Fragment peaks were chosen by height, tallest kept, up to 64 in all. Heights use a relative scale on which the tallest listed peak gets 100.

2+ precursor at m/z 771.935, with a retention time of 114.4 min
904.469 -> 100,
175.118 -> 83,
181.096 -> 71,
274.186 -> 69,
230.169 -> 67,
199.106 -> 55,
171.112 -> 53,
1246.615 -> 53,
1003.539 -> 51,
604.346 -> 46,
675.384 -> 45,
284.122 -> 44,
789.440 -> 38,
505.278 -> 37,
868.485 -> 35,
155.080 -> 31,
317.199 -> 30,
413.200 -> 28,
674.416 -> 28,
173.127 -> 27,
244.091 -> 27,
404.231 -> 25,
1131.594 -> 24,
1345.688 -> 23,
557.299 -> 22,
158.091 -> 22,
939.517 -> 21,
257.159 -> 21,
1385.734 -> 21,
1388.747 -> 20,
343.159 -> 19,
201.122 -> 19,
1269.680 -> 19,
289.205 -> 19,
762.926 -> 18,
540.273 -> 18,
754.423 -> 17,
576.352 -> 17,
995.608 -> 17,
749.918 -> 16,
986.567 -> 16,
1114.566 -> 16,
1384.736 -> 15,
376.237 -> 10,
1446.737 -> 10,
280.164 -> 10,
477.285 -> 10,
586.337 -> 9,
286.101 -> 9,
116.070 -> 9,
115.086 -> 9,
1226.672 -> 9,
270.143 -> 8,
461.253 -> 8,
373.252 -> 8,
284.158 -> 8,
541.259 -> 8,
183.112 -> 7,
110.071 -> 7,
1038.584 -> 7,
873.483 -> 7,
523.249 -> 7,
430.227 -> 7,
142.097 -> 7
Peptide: (tmt)-SSTVAPTLPGEVR
Confidence: firm
Mods: a TMT 6/10/11-plex tag on the N-terminus | Elemental formula: C64[13C]4H116N17[15N]O22 | Calculated monoisotopic mass: 1541.8616 Da | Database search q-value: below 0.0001 | Protein: Ceruloplasmin (Cp, P13635) | Protein positions: 837-849 | Protein's organism: Rattus norvegicus | Observed mass: 1541.855 Da
Fragment ions: y1 +R 175.118 | y2 +V 274.186 | y5 +PGE 557.299 | y8 +PTL 868.485 | y9 +A 939.517 | y10 +V 1038.584 | y12 +ST 1226.672 | b1 +(tmt)-S 317.199 | b2 +S 404.231 | b3 +T 505.278 | b4 +V 604.346 | b5 +A 675.384 | b7 +PT 873.483 | b8 +L 986.567 | b11 +PGE 1269.680 | y1-NH3 158.091 | y2-NH3 257.159 | y5-NH3 540.273 | y9-H2O^2+ 461.253 | b4-H2O 586.337 | b6-H2O 754.423 | a1 289.205 | a2 376.237 | a3 477.285 | a4 576.352 | prec-H2O^2+ 762.926 | APT internal 270.143 | PGE internal 284.122 | intact tag 230.169

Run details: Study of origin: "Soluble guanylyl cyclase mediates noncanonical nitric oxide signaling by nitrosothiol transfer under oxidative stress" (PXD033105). The study covers Mus musculus and Rattus norvegicus. Proteins were subjected to digestion with trypsin. Instrument for these spectra: Q Exactive HF.